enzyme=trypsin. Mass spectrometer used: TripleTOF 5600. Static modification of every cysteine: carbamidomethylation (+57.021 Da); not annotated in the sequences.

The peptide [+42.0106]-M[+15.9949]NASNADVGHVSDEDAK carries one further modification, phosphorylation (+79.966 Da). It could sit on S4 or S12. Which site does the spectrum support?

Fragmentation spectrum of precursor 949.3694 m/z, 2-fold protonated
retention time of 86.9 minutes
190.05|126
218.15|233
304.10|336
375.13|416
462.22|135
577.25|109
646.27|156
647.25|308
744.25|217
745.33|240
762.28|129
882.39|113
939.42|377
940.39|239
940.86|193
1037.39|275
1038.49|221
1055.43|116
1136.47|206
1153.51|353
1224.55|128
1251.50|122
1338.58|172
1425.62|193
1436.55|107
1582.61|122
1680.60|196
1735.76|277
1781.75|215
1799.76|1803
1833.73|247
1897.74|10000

Localized to S12: [+42.0106]-M[+15.9949]NASNADVGHVS[+79.9663]DEDAK. ion(s): y6 at 744.25, b7 at 762.28 and y11 at 1251.50 | fits: S12 | does not fit: S4.

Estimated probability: 99%
Peaks accounted for: 218.15 (y2), 462.22 (y4), 577.25 (y5), 744.25 (y6), 1037.39 (y9), 1136.47 (y10), 1251.50 (y11), 1436.55 (y13), 190.05 (b1), 304.10 (b2), 375.13 (b3), 647.25 (b6), 762.28 (b7), 1055.43 (b10), 1680.60 (b15), 646.27 (y6-98), 745.33 (y7-98), 882.39 (y8-98), 939.42 (y9-98), 1038.49 (y10-98), 1153.51 (y11-98), 1224.55 (y12-98), 1338.58 (y13-98), 1425.62 (y14-98), 1582.61 (b15-98), 940.86 (precursor-17^2+), 1897.74 (precursor)